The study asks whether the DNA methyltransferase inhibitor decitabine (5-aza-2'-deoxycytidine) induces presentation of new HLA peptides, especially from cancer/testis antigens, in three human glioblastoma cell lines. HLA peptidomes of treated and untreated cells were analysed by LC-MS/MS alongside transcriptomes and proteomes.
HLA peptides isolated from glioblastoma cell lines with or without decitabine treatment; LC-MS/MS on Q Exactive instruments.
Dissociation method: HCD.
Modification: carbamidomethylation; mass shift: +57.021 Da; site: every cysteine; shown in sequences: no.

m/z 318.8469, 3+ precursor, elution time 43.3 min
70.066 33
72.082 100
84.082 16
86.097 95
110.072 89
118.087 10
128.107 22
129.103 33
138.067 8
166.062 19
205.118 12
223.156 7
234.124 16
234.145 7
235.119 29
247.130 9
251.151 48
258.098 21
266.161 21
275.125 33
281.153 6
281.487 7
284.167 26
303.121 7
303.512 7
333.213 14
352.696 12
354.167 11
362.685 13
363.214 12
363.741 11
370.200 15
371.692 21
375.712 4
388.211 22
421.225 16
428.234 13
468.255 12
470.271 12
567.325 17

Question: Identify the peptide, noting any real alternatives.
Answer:
1. LHHPHKSV (high)

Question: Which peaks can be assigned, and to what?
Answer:
  72.082 immonium V
  86.097 immonium L/I
  110.072 immonium H
  251.151 b2
  70.066 immonium P
  275.125 internal-HH
  235.119 internal-HP
  284.167 y5++
  388.211 b3
  266.161 internal-HK
  567.325 y5
  421.225 y7++
  84.082 immonium K-NH3
  370.200 b3-H2O
  333.213 y3
  363.214 internal-PHK
  470.271 y4
  352.696 y6++
  205.118 y2
  118.087 y1
  247.130 internal-HH-CO
  223.156 a2
  281.153 y7+++
  375.712 b6++